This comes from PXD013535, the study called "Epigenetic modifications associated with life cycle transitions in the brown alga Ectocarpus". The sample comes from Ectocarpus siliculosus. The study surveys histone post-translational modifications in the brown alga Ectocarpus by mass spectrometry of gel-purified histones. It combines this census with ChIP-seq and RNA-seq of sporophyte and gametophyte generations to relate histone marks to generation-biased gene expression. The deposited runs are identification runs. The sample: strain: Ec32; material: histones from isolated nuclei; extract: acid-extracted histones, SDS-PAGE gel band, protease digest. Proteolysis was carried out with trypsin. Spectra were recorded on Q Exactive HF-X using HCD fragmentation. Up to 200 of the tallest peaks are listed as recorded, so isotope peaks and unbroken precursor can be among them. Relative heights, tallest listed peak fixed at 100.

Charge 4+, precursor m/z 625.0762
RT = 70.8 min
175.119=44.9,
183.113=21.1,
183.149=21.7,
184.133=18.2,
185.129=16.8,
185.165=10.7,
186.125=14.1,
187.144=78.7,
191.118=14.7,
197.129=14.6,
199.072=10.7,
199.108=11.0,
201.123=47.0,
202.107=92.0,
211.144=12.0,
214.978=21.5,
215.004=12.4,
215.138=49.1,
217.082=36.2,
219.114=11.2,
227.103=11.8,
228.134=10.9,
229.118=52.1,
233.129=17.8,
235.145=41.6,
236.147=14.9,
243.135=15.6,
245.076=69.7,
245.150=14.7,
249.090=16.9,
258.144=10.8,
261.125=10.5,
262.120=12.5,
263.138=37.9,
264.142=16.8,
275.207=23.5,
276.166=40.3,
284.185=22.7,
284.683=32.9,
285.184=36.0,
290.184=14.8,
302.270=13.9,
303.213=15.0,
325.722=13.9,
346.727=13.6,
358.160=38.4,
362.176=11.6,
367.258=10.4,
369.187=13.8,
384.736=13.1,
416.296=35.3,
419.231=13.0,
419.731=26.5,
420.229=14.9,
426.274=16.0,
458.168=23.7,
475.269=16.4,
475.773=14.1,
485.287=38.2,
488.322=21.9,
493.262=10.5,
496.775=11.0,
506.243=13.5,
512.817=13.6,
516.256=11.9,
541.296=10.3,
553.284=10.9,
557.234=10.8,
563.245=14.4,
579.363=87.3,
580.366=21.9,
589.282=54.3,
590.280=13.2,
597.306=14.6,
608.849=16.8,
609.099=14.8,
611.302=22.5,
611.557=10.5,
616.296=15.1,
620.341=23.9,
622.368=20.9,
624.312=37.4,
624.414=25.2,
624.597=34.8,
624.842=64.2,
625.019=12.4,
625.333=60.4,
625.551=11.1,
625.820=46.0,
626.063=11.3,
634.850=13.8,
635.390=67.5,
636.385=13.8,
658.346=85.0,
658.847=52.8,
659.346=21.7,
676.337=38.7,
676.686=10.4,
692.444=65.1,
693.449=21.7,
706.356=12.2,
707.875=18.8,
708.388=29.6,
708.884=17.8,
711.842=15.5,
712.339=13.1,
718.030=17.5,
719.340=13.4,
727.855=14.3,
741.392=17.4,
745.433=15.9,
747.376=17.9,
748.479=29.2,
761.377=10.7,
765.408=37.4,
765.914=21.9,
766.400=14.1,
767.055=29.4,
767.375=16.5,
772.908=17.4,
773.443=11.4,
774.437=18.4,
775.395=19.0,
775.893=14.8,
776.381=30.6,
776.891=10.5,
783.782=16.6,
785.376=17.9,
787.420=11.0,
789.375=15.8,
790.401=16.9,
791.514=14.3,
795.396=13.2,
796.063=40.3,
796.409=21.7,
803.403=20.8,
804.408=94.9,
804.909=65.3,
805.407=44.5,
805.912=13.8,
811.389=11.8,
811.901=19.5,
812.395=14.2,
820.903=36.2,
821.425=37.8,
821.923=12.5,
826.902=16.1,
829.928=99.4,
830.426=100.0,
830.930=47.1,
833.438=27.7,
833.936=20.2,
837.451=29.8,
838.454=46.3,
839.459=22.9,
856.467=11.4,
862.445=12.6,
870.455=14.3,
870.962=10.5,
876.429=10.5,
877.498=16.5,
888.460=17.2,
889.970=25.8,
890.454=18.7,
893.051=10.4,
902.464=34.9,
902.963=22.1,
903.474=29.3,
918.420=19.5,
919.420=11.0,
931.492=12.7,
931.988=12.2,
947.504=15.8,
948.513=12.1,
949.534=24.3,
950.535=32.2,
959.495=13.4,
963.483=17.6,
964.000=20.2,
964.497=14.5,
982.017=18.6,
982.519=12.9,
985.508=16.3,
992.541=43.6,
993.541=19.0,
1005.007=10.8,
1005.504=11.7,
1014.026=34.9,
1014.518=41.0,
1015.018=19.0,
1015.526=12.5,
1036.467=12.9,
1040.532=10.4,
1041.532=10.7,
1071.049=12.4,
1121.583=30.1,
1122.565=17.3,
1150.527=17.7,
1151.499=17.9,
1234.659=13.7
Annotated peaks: 275.207 y2, 488.322 y4, 635.390 y5, 748.479 y6, 877.498 y7, 992.541 y8, 496.775 y8^2, 1121.583 y9, 1234.659 y10, 833.438 y14^2, 889.970 y15^2, 963.483 y16^2, 1014.026 y17^2, 676.337 y17^3, 795.396 y20^3, 229.118 b2, 358.160 b3, 719.340 b6, 931.492 y16-64^2, 982.017 y17-64^2, 1005.007 y17-18^2, 201.123 a2, 833.936 y14^2 13C, 931.988 y16-64^2 13C, 982.519 y17-64^2 13C, 993.541 y8 13C, 1005.504 y17-18^2 13C
Peptide: IDEITM[Oxidation]LSKSELEDEIFNVKK
Estimated confidence: high
Formula: C109H181N25O39S; Theoretical neutral mass: 2496.2669 Da; Share of listed intensity explained: 14%; Bonds covered: 15 of 20; Stretches of unproven order: S8-E11, N18-V19